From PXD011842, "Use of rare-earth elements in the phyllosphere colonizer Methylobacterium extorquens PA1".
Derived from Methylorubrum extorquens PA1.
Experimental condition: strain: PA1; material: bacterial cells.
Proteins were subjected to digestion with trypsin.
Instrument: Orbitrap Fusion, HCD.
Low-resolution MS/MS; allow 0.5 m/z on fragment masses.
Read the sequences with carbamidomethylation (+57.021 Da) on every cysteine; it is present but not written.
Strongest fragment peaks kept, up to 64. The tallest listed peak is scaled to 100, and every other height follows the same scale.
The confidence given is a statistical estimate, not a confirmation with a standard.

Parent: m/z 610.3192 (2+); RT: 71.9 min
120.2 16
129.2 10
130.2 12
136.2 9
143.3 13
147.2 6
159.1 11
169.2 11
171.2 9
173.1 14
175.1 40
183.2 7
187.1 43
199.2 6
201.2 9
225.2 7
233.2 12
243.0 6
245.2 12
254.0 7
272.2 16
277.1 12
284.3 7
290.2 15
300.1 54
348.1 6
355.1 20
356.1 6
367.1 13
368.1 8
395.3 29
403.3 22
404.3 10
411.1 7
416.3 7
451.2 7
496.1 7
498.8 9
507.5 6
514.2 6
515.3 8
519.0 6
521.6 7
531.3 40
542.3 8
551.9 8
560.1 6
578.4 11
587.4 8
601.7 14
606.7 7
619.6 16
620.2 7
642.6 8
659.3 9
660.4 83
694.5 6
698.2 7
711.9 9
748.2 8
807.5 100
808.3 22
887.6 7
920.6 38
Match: EGLLFEQLDR
Estimated probability: 0.99
Precursor error: -0.5 ppm; Share of listed intensity explained: 57%; Measured neutral mass: 1218.624 Da; Order taken from the database: E1-G2
Annotation:
* 120.2 = imm. F
* 159.1 = a2
* 169.2 = b2-H2O
* 175.1 = y1
* 187.1 = b2
* 272.2 = a3 or y2-H2O
* 290.2 = y2
* 300.1 = b3
* 395.3 = b4-H2O
* 403.3 = y3
* 531.3 = y4
* 542.3 = b5-H2O
* 660.4 = y5
* 807.5 = y6
* 808.3 = y6 iso1
* 920.6 = y7